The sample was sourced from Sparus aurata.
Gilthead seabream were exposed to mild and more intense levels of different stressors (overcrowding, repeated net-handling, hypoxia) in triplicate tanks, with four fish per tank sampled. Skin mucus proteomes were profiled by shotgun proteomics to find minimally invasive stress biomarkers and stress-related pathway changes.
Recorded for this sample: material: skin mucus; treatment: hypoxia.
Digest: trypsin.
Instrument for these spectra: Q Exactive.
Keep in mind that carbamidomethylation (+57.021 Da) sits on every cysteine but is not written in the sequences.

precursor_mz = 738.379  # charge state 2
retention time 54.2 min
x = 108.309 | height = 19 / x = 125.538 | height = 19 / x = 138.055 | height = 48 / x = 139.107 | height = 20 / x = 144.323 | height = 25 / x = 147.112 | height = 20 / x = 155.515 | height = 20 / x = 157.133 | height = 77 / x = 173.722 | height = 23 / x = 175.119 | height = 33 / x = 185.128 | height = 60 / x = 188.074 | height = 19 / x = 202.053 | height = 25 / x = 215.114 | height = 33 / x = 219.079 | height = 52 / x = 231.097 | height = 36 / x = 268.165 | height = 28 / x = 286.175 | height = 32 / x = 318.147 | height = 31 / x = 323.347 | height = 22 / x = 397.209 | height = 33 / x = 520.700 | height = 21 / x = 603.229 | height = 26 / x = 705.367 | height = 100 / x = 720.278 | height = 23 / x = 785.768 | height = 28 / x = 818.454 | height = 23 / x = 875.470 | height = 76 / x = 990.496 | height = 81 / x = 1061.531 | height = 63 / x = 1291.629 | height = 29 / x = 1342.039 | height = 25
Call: ALTEADGLSWREK (0.99)
Mods: none; Calculated mass: 1474.7416 Da; Bonds covered: 8 of 12; Order not fixed by the main ion series: A1-L2, S9-E12
Peak identities: 147.112 y1 +K, 705.367 y5, 818.454 y6 +L, 875.470 y7 +G, 990.496 y8 +D, 1061.531 y9 +A, 1291.629 y11 +TE, 185.128 b2 +AL, 286.175 b3 +T, 268.165 b3-H2O, 397.209 b4-H2O, 157.133 a2, 231.097 internal-TE